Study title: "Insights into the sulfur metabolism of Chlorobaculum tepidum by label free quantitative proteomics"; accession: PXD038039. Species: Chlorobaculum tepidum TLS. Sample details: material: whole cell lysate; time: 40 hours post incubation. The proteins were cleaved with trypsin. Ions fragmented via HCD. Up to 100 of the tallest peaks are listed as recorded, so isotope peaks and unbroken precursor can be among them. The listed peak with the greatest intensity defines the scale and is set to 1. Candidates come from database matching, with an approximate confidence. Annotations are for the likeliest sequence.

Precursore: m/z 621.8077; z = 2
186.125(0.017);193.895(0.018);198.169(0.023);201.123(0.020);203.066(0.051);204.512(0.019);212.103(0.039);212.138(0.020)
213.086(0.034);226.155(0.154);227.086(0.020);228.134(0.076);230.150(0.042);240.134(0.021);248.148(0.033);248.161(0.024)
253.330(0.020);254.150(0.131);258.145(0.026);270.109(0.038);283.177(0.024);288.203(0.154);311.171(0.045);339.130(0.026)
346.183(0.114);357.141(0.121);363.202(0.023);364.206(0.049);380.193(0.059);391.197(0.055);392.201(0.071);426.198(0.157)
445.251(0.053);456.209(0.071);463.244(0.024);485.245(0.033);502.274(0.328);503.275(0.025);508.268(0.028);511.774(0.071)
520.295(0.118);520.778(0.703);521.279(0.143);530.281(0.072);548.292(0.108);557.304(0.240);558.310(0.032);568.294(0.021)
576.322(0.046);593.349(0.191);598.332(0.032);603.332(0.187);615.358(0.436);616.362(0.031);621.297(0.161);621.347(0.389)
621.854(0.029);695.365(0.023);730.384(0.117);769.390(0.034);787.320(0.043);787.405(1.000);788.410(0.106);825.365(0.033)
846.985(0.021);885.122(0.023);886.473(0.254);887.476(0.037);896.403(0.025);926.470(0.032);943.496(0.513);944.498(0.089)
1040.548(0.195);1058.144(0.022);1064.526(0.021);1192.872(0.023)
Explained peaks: b2 (203.066) | internal DP (213.086) | internal PGV (254.150) | internal DPG (270.109) | internal PGVG (311.171) | b4-H2O (339.130) | y3 (346.183) | b4 (357.141) | internal PGVGD (426.198) | y4 (445.251) | b5 (456.209) | y10-H2O++ (463.244) | y5-NH3 (485.245) | y5 (502.274) | y5 isotope (503.275) | y11-H2O++ (511.774) | y11++ (520.778) | y11++ isotope (521.279) | y6-NH3 (598.332) | y6 (615.358) | y6 isotope (616.362) | y7 (730.384) | y8-H2O (769.390) | y8 (787.405) | y8 isotope (788.410) | y9 (886.473) | y9 isotope (887.476) | y10-NH3 (926.470) | y10 (943.496) | y10 isotope (944.498) | y11 (1040.548)
Putative peptide: SDPGVGDLGVGNR, confident, 99%
Calculated mass: 1241.6000 Da; Mass error: +0.7 ppm; Protein match: Type III restriction system endonuclease (res, Q8KDY3); Location: 46-58; Protein's organism: Chlorobaculum tepidum; Observed mass: 1241.601 Da